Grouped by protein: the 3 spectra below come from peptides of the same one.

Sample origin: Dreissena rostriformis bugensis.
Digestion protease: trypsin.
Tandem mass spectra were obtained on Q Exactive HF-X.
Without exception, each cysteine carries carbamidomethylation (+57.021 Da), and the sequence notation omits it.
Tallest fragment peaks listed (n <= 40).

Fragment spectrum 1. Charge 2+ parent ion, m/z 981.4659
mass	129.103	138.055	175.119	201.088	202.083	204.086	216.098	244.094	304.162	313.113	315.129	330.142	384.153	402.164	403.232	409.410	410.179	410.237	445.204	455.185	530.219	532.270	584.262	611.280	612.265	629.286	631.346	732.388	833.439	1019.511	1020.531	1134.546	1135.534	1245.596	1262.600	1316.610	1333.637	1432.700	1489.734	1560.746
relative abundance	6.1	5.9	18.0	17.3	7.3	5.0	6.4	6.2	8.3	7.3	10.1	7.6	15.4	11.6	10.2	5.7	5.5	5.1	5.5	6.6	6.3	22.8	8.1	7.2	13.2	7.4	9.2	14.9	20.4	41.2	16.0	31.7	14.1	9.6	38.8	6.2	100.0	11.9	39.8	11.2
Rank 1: AENSAGVAQDWTTVEVER [99%]
Fragment annotation: 175.119 y1, 201.088 b2, 202.083 internal NS, 216.098 internal SAG, 244.094 internal EN, 304.162 y2, 315.129 b3, 330.142 internal NSAG, 384.153 b4-H2O, 402.164 b4, 403.232 y3, 455.185 b5-H2O, 530.219 b6, 532.270 y4, 611.280 b7-H2O, 612.265 b7-NH3, 629.286 b7, 631.346 y5, 732.388 y6, 833.439 y7, 1019.511 y8, 1134.546 y9, 1245.596 y10-NH3, 1262.600 y10, 1316.610 y11-NH3, 1333.637 y11, 1432.700 y12, 1489.734 y13, 1560.746 y14

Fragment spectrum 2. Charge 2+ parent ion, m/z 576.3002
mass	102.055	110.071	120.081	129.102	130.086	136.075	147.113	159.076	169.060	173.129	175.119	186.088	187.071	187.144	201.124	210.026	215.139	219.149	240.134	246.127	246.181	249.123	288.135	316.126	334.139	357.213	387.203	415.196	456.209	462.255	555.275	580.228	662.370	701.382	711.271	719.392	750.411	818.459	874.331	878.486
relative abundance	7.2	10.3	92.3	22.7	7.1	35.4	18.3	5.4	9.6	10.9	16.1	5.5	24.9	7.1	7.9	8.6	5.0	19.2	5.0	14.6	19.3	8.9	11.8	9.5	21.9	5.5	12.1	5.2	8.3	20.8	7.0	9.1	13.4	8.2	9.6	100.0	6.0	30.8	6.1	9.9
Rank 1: EGFVGSISEVK [99%]
Fragment annotation: 102.055 a1, 120.081 Imm-F, 129.102 y1-H2O, 130.086 y1-NH3, 147.113 y1, 159.076 a2, 169.060 b2-H2O, 173.129 internal SI-CO, 187.071 b2, 201.124 internal SI, 246.181 y2, 316.126 b3-H2O, 334.139 b3, 357.213 y3-H2O, 415.196 b4-H2O, 462.255 y4, 662.370 y6, 701.382 y7-H2O, 719.392 y7, 818.459 y8

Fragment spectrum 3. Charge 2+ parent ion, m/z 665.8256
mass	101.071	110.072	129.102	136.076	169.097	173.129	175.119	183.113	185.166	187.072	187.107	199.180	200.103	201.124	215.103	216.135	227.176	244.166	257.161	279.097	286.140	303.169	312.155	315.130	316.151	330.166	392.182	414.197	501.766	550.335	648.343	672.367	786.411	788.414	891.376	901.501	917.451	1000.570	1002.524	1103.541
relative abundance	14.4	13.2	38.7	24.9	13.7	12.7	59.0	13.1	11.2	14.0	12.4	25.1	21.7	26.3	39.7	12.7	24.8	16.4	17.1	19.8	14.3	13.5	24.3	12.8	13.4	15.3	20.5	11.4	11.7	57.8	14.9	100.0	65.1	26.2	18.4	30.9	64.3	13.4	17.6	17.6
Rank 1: VDAQMNPTAVER [99%]
Fragment annotation: 101.071 Imm-Q, 175.119 y1, 187.107 a2, 215.103 b2, 286.140 b3, 315.130 internal DAQ, 414.197 b4, 672.367 y6, 786.411 y7, 917.451 y8

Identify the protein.
Basement membrane-specific heparan sulfate proteoglycan core protein (DPMN_129146, A0A9D4H579, Dreissena polymorpha).